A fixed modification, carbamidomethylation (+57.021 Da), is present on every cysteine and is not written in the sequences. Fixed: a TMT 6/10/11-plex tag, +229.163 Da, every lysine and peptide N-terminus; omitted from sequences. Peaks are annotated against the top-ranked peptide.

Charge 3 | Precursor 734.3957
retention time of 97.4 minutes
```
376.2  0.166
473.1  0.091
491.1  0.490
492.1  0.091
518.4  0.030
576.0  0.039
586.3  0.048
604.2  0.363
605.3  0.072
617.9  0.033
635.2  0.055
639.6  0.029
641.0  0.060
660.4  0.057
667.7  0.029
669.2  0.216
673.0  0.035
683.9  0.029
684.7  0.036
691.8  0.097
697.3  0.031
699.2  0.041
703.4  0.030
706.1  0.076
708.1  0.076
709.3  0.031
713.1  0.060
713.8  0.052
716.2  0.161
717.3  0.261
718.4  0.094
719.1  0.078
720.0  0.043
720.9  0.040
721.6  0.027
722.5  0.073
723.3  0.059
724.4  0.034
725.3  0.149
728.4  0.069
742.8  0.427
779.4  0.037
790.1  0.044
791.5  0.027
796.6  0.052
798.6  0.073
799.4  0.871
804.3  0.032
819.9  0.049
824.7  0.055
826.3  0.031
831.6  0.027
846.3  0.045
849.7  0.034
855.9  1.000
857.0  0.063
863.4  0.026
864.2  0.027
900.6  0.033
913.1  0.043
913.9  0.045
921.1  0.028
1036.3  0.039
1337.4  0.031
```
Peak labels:
y1 376.2
y2-H2O 473.1
y2 491.1
y2 isotope 492.1
y3-H2O 586.3
y3 604.2
y3 isotope 605.3
b11++ 669.2
y4 717.3
y4 isotope 718.4
b12++ 742.8
b13++ 799.4
b14++ 855.9
b8 1036.3
b11 1337.4
Putative peptide: GSLADSYLDEGFLLDK 99%
Modified residues: only the fixed ones
Theoretical neutral mass: 2200.1669 Da
Precursor error: -0.7 ppm
Explained intensity: 64%
Bonds covered: 6 of 15
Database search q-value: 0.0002
Organism: Mus musculus
Peptide ends: one end was not made by the enzyme
Order taken from the database: G1-L8, D9-G11

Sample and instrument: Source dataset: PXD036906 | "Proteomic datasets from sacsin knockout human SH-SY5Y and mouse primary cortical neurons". Material from Mus musculus was analysed. The protease used was trypsin. Fragmentation | CID. Fragments were measured at unit resolution, so match them within 0.5 m/z.